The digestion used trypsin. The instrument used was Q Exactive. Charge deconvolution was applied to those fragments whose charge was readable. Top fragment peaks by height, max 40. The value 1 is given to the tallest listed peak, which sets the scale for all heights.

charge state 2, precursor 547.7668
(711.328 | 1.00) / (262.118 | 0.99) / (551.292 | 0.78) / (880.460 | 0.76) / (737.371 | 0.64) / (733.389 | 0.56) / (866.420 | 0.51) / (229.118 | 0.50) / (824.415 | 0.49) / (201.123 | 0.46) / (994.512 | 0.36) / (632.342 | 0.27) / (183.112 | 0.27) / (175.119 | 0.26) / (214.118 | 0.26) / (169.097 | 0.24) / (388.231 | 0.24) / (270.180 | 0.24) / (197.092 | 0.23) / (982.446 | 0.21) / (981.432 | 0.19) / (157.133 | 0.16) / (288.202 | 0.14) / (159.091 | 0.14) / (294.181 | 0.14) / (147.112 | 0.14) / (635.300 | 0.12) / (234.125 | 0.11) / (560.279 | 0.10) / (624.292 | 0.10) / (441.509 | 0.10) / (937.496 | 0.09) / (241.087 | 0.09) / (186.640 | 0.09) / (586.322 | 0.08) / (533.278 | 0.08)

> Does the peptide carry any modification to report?
No, nothing to report.

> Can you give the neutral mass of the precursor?
1093.519 Da [(m/z − 1.00728) × 2].

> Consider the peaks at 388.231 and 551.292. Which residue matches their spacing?
The spacing of 163.061 matches tyrosine (Y), whose residue mass is 163.063.

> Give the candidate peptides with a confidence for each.
LDEWYNVR (99%)

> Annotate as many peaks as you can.
175.12 y1, 388.23 y3, 551.29 y4, 737.37 y5, 866.42 y6, 981.43 y7, 229.12 b2, 533.28 y4-18, 201.12 a2, 159.09 Imm-W

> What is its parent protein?
Probable ATP-dependent RNA helicase spindle-E (ythc-2, Q20644), residues 1154 to 1161.

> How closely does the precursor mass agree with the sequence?
m/z (calc) = 547.7669; error = -0.2 ppm.

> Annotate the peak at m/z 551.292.
The m/z 551.292 peak is y4, meaning the last 4 residues (YNVR), charge 1+.